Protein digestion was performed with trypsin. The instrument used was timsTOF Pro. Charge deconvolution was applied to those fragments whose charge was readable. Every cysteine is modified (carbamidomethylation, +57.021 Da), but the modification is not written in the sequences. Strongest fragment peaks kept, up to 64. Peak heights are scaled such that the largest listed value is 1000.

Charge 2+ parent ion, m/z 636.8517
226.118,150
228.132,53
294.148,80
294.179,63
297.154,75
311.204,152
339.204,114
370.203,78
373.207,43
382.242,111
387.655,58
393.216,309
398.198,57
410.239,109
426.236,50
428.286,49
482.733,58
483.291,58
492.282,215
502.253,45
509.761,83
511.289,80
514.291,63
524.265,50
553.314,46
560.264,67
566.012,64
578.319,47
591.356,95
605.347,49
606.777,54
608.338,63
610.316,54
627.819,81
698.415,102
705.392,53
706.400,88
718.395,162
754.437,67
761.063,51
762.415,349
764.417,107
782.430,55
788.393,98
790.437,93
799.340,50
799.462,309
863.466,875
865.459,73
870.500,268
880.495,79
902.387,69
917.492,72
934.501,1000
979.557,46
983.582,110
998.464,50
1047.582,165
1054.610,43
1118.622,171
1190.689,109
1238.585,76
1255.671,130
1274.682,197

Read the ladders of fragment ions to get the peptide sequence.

The precursor ion (m/z 636.8517, charge 2+) has a neutral mass of 1271.689 Da.

Series: y; read from: C-terminus; start: water plus a proton (19.018):
y2 294.148: +275.130 = maybe F + Q, or K + M(+15.99); order not shown
y3 393.216: +99.068 = V
y4 492.282: +99.066 = V
y5 591.356: +99.074 = V
y6 705.392: +114.036 = N
y7 762.415: +57.023 = G
y8 863.466: +101.051 = T
y9 934.501: +71.035 = A
y10 1047.582: +113.081 = L/I
y11 1118.622: +71.040 = A
Last y ion to whole peptide (MH+): 154.07 = maybe G + P; order not shown

Reading the b ions from the N-terminus, with a proton (1.007) as the start:
b ion 226.118: +225.111 = maybe P + Q; order not shown
b ion 339.204: +113.086 = L/I
b ion 410.239: +71.035 = A
b ion 511.289: +101.050 = T
b ion 880.495: +369.206 = a gap, not read here
b ion 979.557: +99.062 = V
Step from the final b ion to the whole peptide (MH+ - H2O): 275.13 = maybe F + Q, or K + M(+15.99); order not shown

That gives {154.07}ALATGNVVV{275.130}; these steps do not settle the rest. L is written for L/I.

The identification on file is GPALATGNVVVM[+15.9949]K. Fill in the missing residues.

- GP: calculated 154.074, observed 154.07
- M[+15.9949]K: calculated 275.130, observed 275.130
The peptide's calculated mass is 1271.691 Da.

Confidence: 99%
Fragment matches:
226.118: b_3
294.148: y_2
339.204: b_4
382.242: a_5
393.216: y_3
410.239: b_5
428.286: y_4-CH4SO
483.291: a_6
492.282: y_4
511.289: b_6
591.356: y_5
608.338: y_12²⁺
698.415: y_7-CH4SO
705.392: y_6
762.415: y_7
799.462: y_8-CH4SO
863.466: y_8
870.500: y_9-CH4SO
880.495: b_10
934.501: y_9
979.557: b_11
983.582: y_10-CH4SO
1047.582: y_10
1118.622: y_11